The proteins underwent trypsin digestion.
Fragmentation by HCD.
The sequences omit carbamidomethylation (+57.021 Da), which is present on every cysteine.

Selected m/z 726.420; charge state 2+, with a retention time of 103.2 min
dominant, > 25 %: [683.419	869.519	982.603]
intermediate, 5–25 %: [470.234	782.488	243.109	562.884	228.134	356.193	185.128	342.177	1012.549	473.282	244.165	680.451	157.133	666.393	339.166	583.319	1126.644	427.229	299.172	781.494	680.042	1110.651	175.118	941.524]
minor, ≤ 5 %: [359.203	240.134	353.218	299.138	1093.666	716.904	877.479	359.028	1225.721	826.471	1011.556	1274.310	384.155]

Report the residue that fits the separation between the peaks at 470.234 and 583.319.
The spacing of 113.085 matches leucine or isoleucine (L/I), whose residue mass is 113.084.

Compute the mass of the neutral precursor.
Mass (neutral) 1450.825 Da, computed as (m/z − 1.00728) × 2.

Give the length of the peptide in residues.
13 residues.

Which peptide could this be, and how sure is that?
- [Carbamyl]-ALNQLSVPLGQLR, very high, 99%

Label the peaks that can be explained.
| m/z | ion |
|---|---|
| 683.419 | y6+ |
| 869.519 | y8+ |
| 982.603 | y9+ |
| 470.234 | b4+ |
| 782.488 | y7+ |
| 243.109 | internal-NQ |
| 228.134 | b2+ |
| 356.193 | internal-LNQ |
| 342.177 | b3+ |
| 473.282 | y4+ |
| 666.393 | y6-NH3+ |
| 583.319 | b5+ |
| 299.172 | internal-LGQ |
| 175.118 | y1+ |

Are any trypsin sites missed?
No, none.

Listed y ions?
y1, y4, y6, y7, y8 and y9.

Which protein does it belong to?
Conserved oligomeric Golgi complex subunit 2 (COG2, Q14746), residues 84 to 96.

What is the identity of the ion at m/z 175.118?
You are looking at y1+ at m/z 175.118, which corresponds to the last residue (R), charge 1+.